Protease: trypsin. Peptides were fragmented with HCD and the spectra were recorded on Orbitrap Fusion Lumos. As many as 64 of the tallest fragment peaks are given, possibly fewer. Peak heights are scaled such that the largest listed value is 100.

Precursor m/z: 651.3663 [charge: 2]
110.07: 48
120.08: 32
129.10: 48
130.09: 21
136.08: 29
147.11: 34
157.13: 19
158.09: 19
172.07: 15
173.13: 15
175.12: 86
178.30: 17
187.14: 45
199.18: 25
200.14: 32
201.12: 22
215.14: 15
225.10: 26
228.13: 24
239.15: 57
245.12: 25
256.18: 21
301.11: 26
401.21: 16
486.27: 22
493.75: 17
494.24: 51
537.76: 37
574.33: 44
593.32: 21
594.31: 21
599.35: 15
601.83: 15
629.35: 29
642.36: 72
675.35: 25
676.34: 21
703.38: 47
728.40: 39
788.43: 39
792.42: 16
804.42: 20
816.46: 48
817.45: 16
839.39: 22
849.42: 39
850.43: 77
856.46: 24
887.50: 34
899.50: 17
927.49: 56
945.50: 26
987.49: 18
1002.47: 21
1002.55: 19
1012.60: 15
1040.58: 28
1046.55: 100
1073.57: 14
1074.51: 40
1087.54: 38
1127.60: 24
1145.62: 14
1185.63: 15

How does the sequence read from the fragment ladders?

The precursor, m/z 651.3663 with charge state 2+, has neutral mass 1300.718 Da.

In the y series, reading runs from the C-terminus and begins at water plus a proton (19.018):
y1 175.12: +156.10 = R
y? 574.33: +399.21 = a stretch of undetermined residues
y? 703.38: +129.05 = E
y? 816.46: +113.08 = L/I
y? 945.50: +129.04 = E
y? 1046.55: +101.05 = T
Beyond the last y ion, up to the whole peptide (MH+): 255.18 = a gap (could be R + V, in either order)

b fragments, read from the N-terminus, starting with one proton (1.007):
b2 256.18: +255.17 = a gap (could be R + V, in either order)
b4 486.27: +230.09 = a gap (could be E + T, or M + V, in either order)
b5 599.35: +113.08 = L/I
b6 728.40: +129.05 = E
b7 856.46: +128.06 = Q
b8 927.49: +71.03 = A
b9 1040.58: +113.09 = L/I
b10 1127.60: +87.02 = S
Mass difference, last b ion to MH+ minus H2O: 156.11 = R

What the steps support is [gap 255.17]TELEQALSR; they leave the rest open. Mass does not tell L from I, so L stands for either.

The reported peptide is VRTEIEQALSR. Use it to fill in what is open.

- VR: calculated 255.170, observed 255.17
Calculated mass 1300.710 Da; observed 1300.718 Da.

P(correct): 99%
Interpreted peaks: y1-NH3 (158.09); LS-CO internal (173.13); y1 (175.12); LS internal (201.12); b2-NH3 (239.15); y2-NH3 (245.12); b2 (256.18); b4 (486.27); y5 (574.33); y10-NH3++ (593.32); b5 (599.35); y10++ (601.83); precursor-H2O++ (642.36); y6 (703.38); b6 (728.40); y7 (816.46); b7 (856.46); a8 (899.50); b8 (927.49); y8 (945.50); b9 (1040.58); y9 (1046.55); b10 (1127.60); y10-NH3 (1185.63)